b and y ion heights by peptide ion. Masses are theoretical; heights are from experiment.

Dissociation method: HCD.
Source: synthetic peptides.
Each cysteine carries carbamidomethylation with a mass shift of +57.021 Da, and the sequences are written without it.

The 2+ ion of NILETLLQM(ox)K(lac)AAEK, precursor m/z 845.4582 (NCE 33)
147.11 22 y1
228.13 100 b2
276.16 9 y2
341.22 38 b3
347.19 24 y3
418.23 20 y4
470.26 11 b4
503.77 3 y8++
571.31 13 b5
618.35 21 y5
684.39 6 b6
765.38 27 y6
797.48 3 b7
893.44 30 y7
1006.52 52 y8
1072.57 6 b9
1119.61 25 y9
1220.66 33 y10
1349.70 32 y11
1462.78 26 y12

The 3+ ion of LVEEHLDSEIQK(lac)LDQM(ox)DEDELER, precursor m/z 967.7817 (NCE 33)
175.12 100 y1
213.16 21 b2
417.25 27 y3
546.29 34 y4
747.38 32 b12++
790.36 61 y6
836.41 31 b7
905.38 71 y7
1052.49 41 b9
1165.57 85 b10
1293.63 91 b11
1295.51 65 y10
1408.59 32 y11
1493.75 30 b12

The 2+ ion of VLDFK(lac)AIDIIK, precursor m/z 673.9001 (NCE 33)
147.11 100 y1
213.16 7 b2
260.20 95 y2
328.19 44 b3
475.26 36 b4
675.37 9 b5
746.41 11 b6
859.49 2 b7

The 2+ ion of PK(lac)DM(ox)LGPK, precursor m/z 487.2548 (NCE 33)
147.11 100 y1
244.17 76 y2
280.62 5 b4++
298.18 39 b2
301.19 61 y3
337.16 2 b5++
365.68 4 b6++
413.20 50 b3
414.20 12 b7++
414.27 20 y4
438.73 4 y7++
560.24 34 b4
561.31 13 y5
673.32 6 b5
676.33 52 y6
730.34 7 b6
876.45 67 y7

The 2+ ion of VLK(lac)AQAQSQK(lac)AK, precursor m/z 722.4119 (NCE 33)
147.11 8 y1
213.16 15 b2
218.15 8 y2
342.21 6 b6++
413.28 55 b3
418.27 20 y3
480.76 3 y8++
484.31 9 b4
546.32 6 y4
612.37 4 b5
616.34 9 y10++
633.36 34 y5
672.88 2 y11++
761.42 24 y6
832.45 54 y7
960.51 45 y8
1031.55 100 y9
1231.66 33 y10

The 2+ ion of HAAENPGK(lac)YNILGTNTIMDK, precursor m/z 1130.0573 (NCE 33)
147.11 22 y1
209.10 100 b2
262.14 17 y2
280.14 18 b3
393.18 35 y3
409.18 34 b4
506.26 15 y4
523.23 66 b5
607.31 19 y5
620.28 9 b6
634.31 12 b11++
822.40 12 y7
868.95 7 y15++
877.42 30 b8
877.43 30 b16++
879.42 59 y8
992.51 41 y9
1040.48 22 b9
1105.59 16 y10
1154.52 27 b10
1219.64 17 y11
1267.61 37 b11
1380.69 33 b12
1382.70 13 y12
1437.71 9 b13
1538.76 9 b14
1736.89 38 y15
1753.85 7 b16
1850.93 8 y16

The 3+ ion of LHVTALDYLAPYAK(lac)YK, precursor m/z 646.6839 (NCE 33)
147.11 6 y1
251.15 24 b2
310.18 10 y2
350.22 17 b3
375.71 4 b7++
421.23 46 y6++
451.27 8 b4
457.24 5 b8++
510.29 19 y3
522.30 14 b5
581.33 33 y4
635.39 15 b6
744.39 31 y5
750.41 79 b7
841.45 100 y6
844.45 2 y14++
896.47 3 b15++
912.48 27 y7
913.48 80 b8
1025.57 4 y8
1026.56 11 b9
1097.60 4 b10

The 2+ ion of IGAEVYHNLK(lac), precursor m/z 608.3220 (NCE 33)
110.07 22 imm(H)
171.11 98 b2
219.13 78 y1
242.15 36 b3
332.22 20 y2
371.19 18 b4
442.72 3 b8++
446.26 14 y3
470.26 6 b5
583.32 69 y4
746.38 52 y5
770.38 8 b7
845.45 33 y6
884.43 49 b8
974.49 29 y7
997.51 15 b9
1045.53 24 y8
1102.55 100 y9

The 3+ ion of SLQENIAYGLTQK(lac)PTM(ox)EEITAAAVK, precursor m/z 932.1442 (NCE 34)
147.11 57 y1
201.12 52 b2
246.18 20 y2
317.22 29 y3
329.18 52 b3
388.26 25 y4
458.22 29 b4
459.29 18 y5
560.34 41 y6
572.27 14 b5
638.83 22 y12++
673.42 19 y7
685.35 30 b6
738.88 17 y13++
756.39 8 b7
802.47 23 y8
919.45 12 b8
931.51 33 y9
976.47 7 b9
1078.54 17 y10
1089.56 28 b10
1179.59 19 y11
1276.65 100 y12
1476.76 10 y13

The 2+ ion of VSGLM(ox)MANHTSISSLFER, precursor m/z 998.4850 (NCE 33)
175.12 28 y1
187.11 10 b2
244.13 20 b3
304.16 12 y2
357.21 8 b4
451.23 17 y3
504.25 7 b5
564.31 7 y4
588.80 6 y10++
645.83 7 y11++
651.35 6 y5
681.34 6 y12++
706.33 5 b7
738.38 52 y6
746.86 15 y13++
820.37 21 b8
820.38 21 y14++
851.46 25 y7
876.92 6 y15++
938.49 76 y8
948.95 20 y17++
1039.54 100 y9
1176.60 74 y10
1290.64 82 y11
1361.68 63 y12
1492.72 43 y13

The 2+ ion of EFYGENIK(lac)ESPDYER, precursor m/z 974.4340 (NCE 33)
175.12 35 y1
277.12 16 b2
304.16 7 y2
467.22 40 y3
626.25 8 b5
679.30 35 y5
766.34 66 y6
895.38 52 y7
1095.50 100 y8
1208.58 27 y9
1322.62 32 y10
1508.69 31 y12
1671.75 8 y13

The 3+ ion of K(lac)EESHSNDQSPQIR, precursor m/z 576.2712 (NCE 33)
175.12 48 y1
257.16 18 y4++
288.20 6 y2
330.17 18 b2
342.15 12 b5++
416.26 6 y3
500.20 35 b8++
513.31 100 y4
600.35 52 y5
699.32 13 y12++
728.40 31 y6
763.85 12 y13++
843.43 19 y7
957.47 14 y8
999.40 22 b8
1044.51 24 y9

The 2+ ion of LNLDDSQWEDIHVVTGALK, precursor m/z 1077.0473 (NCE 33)
147.11 29 y1
228.13 100 b2
260.20 18 y2
331.23 7 y3
341.22 13 b3
388.26 30 y4
456.25 8 b4
489.30 49 y5
571.27 6 b5
588.37 54 y6
658.30 5 b6
684.37 3 y12++
687.44 29 y7
748.40 4 y13++
786.36 34 b7
791.91 3 y14++
824.50 50 y8
906.94 6 y16++
937.58 23 y9
963.48 3 y17++
972.44 3 b8
1052.61 27 y10
1181.65 40 y11
1216.51 5 b10
1367.73 62 y12
1466.65 12 b12
1495.79 9 y13
1565.72 8 b13
1582.82 11 y14
1664.79 4 b14
1697.85 7 y15
1812.88 6 y16